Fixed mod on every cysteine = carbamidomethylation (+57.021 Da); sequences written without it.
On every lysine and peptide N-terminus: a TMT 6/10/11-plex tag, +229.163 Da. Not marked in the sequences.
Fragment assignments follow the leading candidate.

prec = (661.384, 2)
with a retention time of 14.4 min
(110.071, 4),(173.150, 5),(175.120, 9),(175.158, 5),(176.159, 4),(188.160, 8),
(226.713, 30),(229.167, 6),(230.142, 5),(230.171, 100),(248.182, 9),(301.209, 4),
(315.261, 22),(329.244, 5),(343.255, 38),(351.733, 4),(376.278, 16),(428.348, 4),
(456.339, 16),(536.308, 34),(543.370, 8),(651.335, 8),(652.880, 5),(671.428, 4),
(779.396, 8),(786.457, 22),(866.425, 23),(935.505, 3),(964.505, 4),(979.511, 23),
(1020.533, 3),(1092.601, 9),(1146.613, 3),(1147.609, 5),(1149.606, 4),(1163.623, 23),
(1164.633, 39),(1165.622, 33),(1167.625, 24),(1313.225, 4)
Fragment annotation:
376.28  y1 +K
536.31  y2 +C
651.34  y3 +D
779.40  y4 +Q
866.43  y5 +S
979.51  y6 +I
343.26  b1 +L
456.34  b2 +I
543.37  b3 +S
671.43  b4 +Q
786.46  b5 +D
315.26  a1
428.35  a2
230.17  whole tag
Shortlist:
* LISQDCK, probability 99%
Chemical formula: C51[13C]8H102N12[15N]2O17S
Monoisotopic mass: 1320.7477 Da
Cleavages seen: 6 of 6
Measured neutral mass: 1320.753 Da
Order not shown by the fragments: none

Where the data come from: The material is from Arabidopsis thaliana. Proteins were subjected to digestion with trypsin. MS2 spectra: HCD, acquired on Q Exactive.